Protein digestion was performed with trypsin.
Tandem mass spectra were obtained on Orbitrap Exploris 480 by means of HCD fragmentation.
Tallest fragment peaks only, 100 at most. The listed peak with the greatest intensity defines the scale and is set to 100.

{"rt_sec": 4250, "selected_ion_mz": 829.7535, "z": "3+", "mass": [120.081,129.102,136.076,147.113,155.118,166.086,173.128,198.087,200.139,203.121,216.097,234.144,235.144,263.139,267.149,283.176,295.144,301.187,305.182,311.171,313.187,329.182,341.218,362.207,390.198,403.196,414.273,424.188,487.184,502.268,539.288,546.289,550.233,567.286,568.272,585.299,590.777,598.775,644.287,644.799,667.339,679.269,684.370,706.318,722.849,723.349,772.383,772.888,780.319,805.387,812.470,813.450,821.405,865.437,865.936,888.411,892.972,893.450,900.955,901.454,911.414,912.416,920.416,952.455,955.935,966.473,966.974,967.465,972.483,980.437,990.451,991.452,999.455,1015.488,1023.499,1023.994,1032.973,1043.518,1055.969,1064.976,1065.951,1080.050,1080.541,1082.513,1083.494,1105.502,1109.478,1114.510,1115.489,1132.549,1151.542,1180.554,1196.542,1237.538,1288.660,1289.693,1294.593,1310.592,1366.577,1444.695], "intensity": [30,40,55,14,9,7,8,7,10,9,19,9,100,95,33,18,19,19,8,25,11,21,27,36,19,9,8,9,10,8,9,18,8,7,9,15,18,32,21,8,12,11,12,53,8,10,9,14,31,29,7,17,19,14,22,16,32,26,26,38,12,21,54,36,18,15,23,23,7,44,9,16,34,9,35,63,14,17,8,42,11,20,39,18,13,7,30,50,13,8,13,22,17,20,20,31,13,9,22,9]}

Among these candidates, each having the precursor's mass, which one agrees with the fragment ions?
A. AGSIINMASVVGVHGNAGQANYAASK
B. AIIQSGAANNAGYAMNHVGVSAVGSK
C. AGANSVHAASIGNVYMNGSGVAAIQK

Answer: A
Ion types: b and y; matched: 15 for A, 3 for B and 3 for C.

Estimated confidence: 0.99
Fragment matches:
| m/z | ion |
|---|---|
| 1023.994 | y21++ isotope |
| 136.076 | imm Y |
| 129.102 | y1-H2O |
| 901.454 | y19++ isotope |
| 1023.499 | y21++ |
| 900.955 | y19++ |
| 311.171 | b4-H2O |
| 966.974 | y20++ isotope |
| 865.936 | y18++ isotope |
| 329.182 | b4 |
| 301.187 | a4 |
| 216.097 | b3 |
| 966.473 | y20++ |
| 147.113 | y1 |
| 865.437 | y18++ |
| 772.888 | y16++ isotope |
| 1151.542 | y12 |
| 723.349 | y15++ isotope |
| 234.144 | y2 |
| 1444.695 | y15 |
| 772.383 | y16++ |
| 539.288 | y5 |
| 722.849 | y15++ |
| 644.799 | y13++ |
| 305.182 | y3 |
| 198.087 | b3-H2O |
Probable co-eluting peptide: YVVMSAPSKDDTPM(+15.99)FVC(+57.02)GVNEK, 3+, precursor 830.71. Ions: b2 263.139, b3 362.207, y3 390.198, y5 546.289, y6 706.318, y7 805.387, y8 952.455, y10 1196.542, b12 1294.593